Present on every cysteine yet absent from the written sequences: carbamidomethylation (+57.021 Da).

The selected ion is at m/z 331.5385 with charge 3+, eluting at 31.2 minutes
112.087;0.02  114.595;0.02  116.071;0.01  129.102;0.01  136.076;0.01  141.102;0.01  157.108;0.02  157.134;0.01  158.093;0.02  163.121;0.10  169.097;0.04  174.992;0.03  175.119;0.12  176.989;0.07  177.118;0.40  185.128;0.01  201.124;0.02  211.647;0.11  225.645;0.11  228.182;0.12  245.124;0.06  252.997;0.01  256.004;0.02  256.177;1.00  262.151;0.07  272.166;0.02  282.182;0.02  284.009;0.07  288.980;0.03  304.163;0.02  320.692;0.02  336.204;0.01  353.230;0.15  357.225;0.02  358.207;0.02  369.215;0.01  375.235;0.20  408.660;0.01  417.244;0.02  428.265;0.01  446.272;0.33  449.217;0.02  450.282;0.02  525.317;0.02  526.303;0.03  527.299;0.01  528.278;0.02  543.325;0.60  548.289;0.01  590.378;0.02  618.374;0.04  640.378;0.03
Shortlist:
#1 RVPPPALSR, 99%
Elemental formula: C44H77N15O11 | Calculated monoisotopic mass: 991.5927 Da | Precursor error: +1.0 ppm | Backbone bonds with an ion: 7 of 8 | Taxon: Homo sapiens
Peak annotations:
| m/z | ion |
|---|---|
| 112.09 | imm R-NH3 |
| 141.10 | int(PA-CO) |
| 157.11 | y1-H2O+ |
| 157.13 | int(AL-CO) |
| 158.09 | y1-NH3+ |
| 169.10 | int(PA) |
| 175.12 | y1+ |
| 177.12 | b3++ |
| 185.13 | int(AL) |
| 201.12 | int(LS) |
| 225.65 | b4++ |
| 228.18 | a2+ |
| 245.12 | y2-NH3+ |
| 256.18 | b2+ |
| 262.15 | y2+ |
| 272.17 | y5++ |
| 282.18 | int(PAL) |
| 320.69 | y6++ |
| 336.20 | b3-NH3+ |
| 353.23 | b3+ |
| 357.23 | y3-H2O+ |
| 358.21 | y3-NH3+ |
| 369.22 | y7++ |
| 375.24 | y3+ |
| 428.27 | y4-H2O+ |
| 446.27 | y4+ |
| 450.28 | b4+ |
| 525.32 | y5-H2O+ |
| 526.30 | y5-NH3+ |
| 543.33 | y5+ |
| 590.38 | a6+ |
| 618.37 | b6+ |
| 640.38 | y6+ |

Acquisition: Biological source: Homo sapiens. For digestion, trypsin was used. These are HCD spectra.